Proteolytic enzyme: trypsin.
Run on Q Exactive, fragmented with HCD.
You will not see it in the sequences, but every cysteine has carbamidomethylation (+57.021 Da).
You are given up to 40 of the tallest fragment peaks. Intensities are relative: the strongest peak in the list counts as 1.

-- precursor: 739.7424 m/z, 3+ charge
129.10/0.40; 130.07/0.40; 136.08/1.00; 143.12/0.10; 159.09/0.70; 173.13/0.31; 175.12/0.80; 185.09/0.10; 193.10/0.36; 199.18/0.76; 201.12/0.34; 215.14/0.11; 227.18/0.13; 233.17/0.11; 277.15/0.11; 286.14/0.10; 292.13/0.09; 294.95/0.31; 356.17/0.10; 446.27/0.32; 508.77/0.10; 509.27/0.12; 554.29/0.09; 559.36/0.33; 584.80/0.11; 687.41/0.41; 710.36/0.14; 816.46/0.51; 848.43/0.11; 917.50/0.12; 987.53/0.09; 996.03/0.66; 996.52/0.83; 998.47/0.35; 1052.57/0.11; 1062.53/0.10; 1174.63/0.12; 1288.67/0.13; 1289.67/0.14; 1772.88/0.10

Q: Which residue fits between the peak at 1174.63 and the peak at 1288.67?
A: Here the gap is 114.04, a match for asparagine (N) with its residue mass of 114.04.

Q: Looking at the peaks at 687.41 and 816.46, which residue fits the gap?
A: The interval measures 129.05 and matches glutamate (E), residue mass 129.04.

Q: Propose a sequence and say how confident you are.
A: IIYIREQ[Deamidated]WANLEQLSAIR (fairly confident)

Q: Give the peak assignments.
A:
m/z 136.08: immonium Y
m/z 159.09: immonium W
m/z 173.13: int LS-CO
m/z 175.12: y1
m/z 199.18: a2
m/z 201.12: int LS
m/z 227.18: b2
m/z 277.15: int IY
m/z 446.27: y4
m/z 559.36: y5
m/z 687.41: y6
m/z 816.46: y7
m/z 917.50: b7
m/z 996.03: y16^2+
m/z 1052.57: y17^2+
m/z 1174.63: b9
m/z 1288.67: b10
m/z 1289.67: b10 isotope

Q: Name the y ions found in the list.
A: y1, y4, y5, y6, y7, y16 and y17.

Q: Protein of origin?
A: Spectrin beta chain, non-erythrocytic 1 (SPTBN1, Q01082), residues 719 to 736.